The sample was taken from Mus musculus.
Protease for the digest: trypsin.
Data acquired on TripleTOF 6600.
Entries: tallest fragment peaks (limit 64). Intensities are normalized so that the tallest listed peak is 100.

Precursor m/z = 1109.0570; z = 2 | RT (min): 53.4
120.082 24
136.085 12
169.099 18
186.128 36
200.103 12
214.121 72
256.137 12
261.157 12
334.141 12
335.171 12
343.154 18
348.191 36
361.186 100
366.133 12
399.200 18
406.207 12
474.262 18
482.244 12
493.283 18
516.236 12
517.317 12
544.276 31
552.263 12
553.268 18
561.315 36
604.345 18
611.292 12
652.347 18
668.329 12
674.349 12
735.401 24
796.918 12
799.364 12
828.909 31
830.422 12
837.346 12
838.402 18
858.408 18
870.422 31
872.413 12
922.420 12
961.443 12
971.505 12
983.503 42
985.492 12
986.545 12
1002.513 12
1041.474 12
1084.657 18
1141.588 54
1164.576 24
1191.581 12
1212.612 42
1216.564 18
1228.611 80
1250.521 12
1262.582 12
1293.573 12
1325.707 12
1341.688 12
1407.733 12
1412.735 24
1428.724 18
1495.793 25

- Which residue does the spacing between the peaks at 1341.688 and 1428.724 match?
  Delta = 87.036; match: serine (S) (residue mass 87.032).

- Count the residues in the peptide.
  Number of residues: 21.

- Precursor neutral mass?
  The expression (m/z − 1.00728) × 2 evaluates to 2216.099 Da.

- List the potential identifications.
  NVFLSPMSISSALAM(+15.99)VFMGAK
How sure: very strong, 99%

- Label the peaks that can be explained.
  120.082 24 imm. F
136.085 12 n/a
169.099 18 n/a
186.128 36 a2+
200.103 12 n/a
214.121 72 b2+
256.137 12 n/a
261.157 12 int FL
334.141 12 n/a
335.171 12 n/a
343.154 18 n/a
348.191 36 int FLS
361.186 100 b3+
366.133 12 n/a
399.200 18 n/a
406.207 12 y4+
474.262 18 b4+
482.244 12 n/a
493.283 18 n/a
516.236 12 n/a
517.317 12 n/a
544.276 31 b5-NH3+
552.263 12 n/a
553.268 18 y5+
561.315 36 b5+
604.345 18 n/a
611.292 12 n/a
652.347 18 y6+
668.329 12 n/a
674.349 12 n/a
735.401 24 n/a
796.918 12 y16-CH4SO++
799.364 12 y7+
828.909 31 y16++
830.422 12 n/a
837.346 12 n/a
838.402 18 n/a
858.408 18 b8-H2O+
870.422 31 y8+
872.413 12 y17++
922.420 12 n/a
961.443 12 n/a
971.505 12 b9-H2O+
983.503 42 y9+
985.492 12 n/a
986.545 12 n/a
1002.513 12 y19++
1041.474 12 n/a
1084.657 18 n/a
1141.588 54 y11+
1164.576 24 n/a
1191.581 12 n/a
1212.612 42 n/a
1216.564 18 b12-H2O+
1228.611 80 y12+
1250.521 12 n/a
1262.582 12 n/a
1293.573 12 n/a
1325.707 12 n/a
1341.688 12 y13+
1407.733 12 n/a
1412.735 24 n/a
1428.724 18 y14+
1495.793 25 n/a